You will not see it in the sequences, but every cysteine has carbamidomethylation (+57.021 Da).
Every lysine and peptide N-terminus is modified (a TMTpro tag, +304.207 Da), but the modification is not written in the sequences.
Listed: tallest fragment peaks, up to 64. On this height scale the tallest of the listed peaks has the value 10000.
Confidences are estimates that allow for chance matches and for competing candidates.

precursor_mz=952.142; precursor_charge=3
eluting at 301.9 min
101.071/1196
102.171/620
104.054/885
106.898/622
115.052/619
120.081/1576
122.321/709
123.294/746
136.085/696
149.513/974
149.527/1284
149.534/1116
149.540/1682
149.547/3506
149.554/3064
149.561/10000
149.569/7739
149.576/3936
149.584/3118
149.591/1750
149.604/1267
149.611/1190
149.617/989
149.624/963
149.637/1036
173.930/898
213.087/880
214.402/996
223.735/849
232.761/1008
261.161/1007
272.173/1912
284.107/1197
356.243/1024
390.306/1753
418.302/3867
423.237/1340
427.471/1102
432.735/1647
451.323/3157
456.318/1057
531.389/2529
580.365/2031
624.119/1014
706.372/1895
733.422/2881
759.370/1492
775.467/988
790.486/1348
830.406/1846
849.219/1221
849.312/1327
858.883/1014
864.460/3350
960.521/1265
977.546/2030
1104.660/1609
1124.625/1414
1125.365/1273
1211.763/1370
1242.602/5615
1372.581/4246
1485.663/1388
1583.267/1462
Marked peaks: 272.173 [y2 +PR]; 759.370 [y7]; 830.406 [y8 +A]; 1242.602 [y12]; 733.422 [b5]; 864.460 [b6 +M]; 977.546 [b7 +L]; 1124.625 [b8 +F]; 960.521 [b7-NH3]; 101.071 [imm(Q)]; 104.054 [imm(M)]; 120.081 [imm(F)]
Match: GGLSNMLFQCSLPDSIASVGDEPR [0.90]
Calculated monoisotopic mass: 2853.3962 Da
Share of listed intensity explained: 21%
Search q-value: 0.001
Source protein: Choline kinase alpha (Chka, O54804)
Location: 114-137
Protein's organism: Mus musculus
Order not fixed by the main ion series: G1-N5, Q9-L12, P13-I16, S18-E22, P23-R24

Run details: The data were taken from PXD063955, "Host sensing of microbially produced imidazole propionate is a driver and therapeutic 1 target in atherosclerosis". Origin (species): Mus musculus. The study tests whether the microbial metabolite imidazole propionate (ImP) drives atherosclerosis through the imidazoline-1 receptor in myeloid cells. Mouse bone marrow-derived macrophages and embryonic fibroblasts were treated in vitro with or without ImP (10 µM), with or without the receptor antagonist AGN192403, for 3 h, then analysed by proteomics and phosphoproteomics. Peptides were generated by digestion with trypsin. Mass spectrometer: Orbitrap Fusion. Fragmentation method: HCD.